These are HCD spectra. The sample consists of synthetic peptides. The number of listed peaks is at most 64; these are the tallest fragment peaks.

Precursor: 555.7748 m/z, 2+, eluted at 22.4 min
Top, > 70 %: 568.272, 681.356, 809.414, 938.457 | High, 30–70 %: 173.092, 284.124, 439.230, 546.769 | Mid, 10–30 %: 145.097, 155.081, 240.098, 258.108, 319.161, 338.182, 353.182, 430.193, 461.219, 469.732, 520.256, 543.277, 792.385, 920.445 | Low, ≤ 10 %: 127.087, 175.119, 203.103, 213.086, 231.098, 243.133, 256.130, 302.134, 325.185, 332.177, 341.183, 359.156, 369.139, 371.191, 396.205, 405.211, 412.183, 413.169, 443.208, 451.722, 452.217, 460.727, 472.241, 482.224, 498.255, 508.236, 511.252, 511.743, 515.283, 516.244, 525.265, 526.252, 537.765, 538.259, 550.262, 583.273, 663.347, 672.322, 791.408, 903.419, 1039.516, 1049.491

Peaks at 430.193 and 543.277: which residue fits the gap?
The gap is 113.084, which matches leucine or isoleucine (L/I), residue mass 113.084.

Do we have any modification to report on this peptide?
No reportable modification.

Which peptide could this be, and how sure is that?
ATEQLETYR [0.99]

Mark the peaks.
568.272 [y(4)]; 681.356 [y(5)]; 809.414 [y(6)]; 938.457 [y(7)]; 439.230 [y(3)]; 546.769 [prec-18(2+)]; 173.092 [b(2)]; 284.124 [b(3)-18]; 145.097 [a(2)]; 155.081 [b(2)-18]; 338.182 [y(2)]; 240.098 [int. EQ-18]; 520.256 [y(8)(2+)]; 469.732 [y(7)(2+)]; 258.108 [int. EQ]; 430.193 [b(4)]; 461.219 [y(7)-17(2+)]; 543.277 [b(5)]; 353.182 [int. EQL-18]; 792.385 [y(6)-17]; 920.445 [y(7)-18]; 511.743 [y(8)-17(2+)]; 175.119 [y(1)]; 231.098 [int. TE]; 525.265 [b(5)-18]; 405.211 [y(6)(2+)]; 359.156 [int. TEQ]; 396.205 [y(6)-18(2+)]; 302.134 [b(3)]; 511.252 [y(8)-18(2+)]; 550.262 [y(4)-18]; 515.283 [a(5)]; 341.183 [y(5)(2+)]; 412.183 [b(4)-18]; 460.727 [y(7)-18(2+)]; 791.408 [y(6)-18]; 203.103 [int. TE-28]; 526.252 [b(5)-17]; 672.322 [b(6)]; 213.086 [int. TE-18]; 243.133 [int. LE]; 413.169 [b(4)-17]; 371.191 [int. EQL]; 472.241 [int. TEQL]; 663.347 [y(5)-18]; 332.177 [y(5)-18(2+)]